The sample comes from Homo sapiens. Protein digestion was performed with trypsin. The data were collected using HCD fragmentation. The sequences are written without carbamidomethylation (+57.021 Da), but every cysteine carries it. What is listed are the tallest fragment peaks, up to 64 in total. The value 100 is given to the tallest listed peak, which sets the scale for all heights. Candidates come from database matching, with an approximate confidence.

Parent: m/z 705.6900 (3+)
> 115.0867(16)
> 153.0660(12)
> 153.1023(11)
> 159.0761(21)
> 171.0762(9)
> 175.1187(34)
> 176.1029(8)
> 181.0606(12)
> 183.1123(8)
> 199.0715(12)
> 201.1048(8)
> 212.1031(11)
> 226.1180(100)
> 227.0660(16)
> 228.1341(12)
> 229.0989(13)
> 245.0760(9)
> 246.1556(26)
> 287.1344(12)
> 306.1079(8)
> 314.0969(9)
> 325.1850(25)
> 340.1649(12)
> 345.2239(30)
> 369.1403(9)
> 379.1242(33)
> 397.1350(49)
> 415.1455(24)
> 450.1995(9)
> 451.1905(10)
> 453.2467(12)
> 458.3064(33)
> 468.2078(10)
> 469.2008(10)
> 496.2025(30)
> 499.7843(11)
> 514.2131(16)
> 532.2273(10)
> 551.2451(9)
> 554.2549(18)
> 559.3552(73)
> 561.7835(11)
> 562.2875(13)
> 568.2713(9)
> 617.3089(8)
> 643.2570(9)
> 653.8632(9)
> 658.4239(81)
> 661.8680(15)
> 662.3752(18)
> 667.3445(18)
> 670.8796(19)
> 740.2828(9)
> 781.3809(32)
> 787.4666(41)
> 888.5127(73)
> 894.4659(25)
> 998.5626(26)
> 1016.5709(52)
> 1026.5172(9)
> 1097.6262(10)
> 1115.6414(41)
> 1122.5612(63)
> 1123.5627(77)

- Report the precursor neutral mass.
  In daltons, 2114.048, from (m/z − 1.00728) × 3.

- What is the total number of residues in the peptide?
  It has 19 residues.

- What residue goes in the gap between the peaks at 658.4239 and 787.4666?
  The spacing comes out at 129.0427. That corresponds to glutamate (E), residue mass 129.0426.

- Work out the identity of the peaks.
  y1 (175.12) | y2 (246.16) | y3 (345.22) | y4 (458.31) | y5 (559.36) | y6 (658.42) | y7 (787.47) | y8 (888.51) | y9 (1016.57) | y10 (1115.64) | y12^2 (670.88) | b2 (245.08) | b5 (532.23) | y9-18 (998.56) | y9-18^2 (499.78) | y10-18 (1097.63) | y12-18^2 (661.87) | b2-18 (227.07) | b3-18 (314.10) | b4-18 (415.15) | b5-18 (514.21) | b6-18 (643.26) | internal NP (212.10) | internal PQ (226.12) | internal QV (228.13) | internal PQV (325.19) | internal PQVQ (453.25) | internal ENPQ (469.20) | y12-18^2+i (662.38)

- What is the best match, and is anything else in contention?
  EDSTVENPQVQTEVTLVAR, 0.99

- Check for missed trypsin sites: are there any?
  It has none.

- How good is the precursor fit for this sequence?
  By calculation the m/z is 705.6903, which means an error of -0.5 ppm.